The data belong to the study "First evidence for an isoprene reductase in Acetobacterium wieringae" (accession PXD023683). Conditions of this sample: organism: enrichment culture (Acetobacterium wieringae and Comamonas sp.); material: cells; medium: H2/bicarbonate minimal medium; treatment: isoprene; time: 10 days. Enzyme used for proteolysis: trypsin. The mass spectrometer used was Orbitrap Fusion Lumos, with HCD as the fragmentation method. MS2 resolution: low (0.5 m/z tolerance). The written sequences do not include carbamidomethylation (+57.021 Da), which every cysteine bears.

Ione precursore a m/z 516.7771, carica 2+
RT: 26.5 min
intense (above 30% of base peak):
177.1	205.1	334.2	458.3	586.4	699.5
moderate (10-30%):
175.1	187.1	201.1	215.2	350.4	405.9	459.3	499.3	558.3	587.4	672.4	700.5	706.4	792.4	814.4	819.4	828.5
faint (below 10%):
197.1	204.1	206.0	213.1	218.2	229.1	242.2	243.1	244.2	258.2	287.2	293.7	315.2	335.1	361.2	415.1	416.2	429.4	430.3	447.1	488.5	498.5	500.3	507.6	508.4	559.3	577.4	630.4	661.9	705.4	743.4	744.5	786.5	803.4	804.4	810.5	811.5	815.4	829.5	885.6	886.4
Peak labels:
* 175.1 = y1
* 177.1 = a2
* 187.1 = b2-H2O
* 205.1 = b2
* 287.2 = y2-NH3
* 293.7 = y5²⁺
* 334.2 = b3
* 350.4 = y6²⁺
* 361.2 = y3
* 405.9 = y7-H2O²⁺
* 429.4 = b4-H2O
* 447.1 = b4
* 458.3 = y4
* 459.3 = y4+i
* 488.5 = y8²⁺
* 558.3 = b5-NH3
* 559.3 = b5-NH3+i
* 586.4 = y5
* 587.4 = y5+i
* 672.4 = b6
* 699.5 = y6
* 700.5 = y6+i
* 810.5 = y7-H2O
* 811.5 = y7-NH3
* 828.5 = y7
* 829.5 = y7+i
Best match: GFEIKPGER, 0.99
Calculated mass: 1031.5400 Da
Error: -0.3 ppm
Share of listed intensity explained: 66%
Bonds covered: 7 of 8
Order not fixed by the main ion series: G7-E8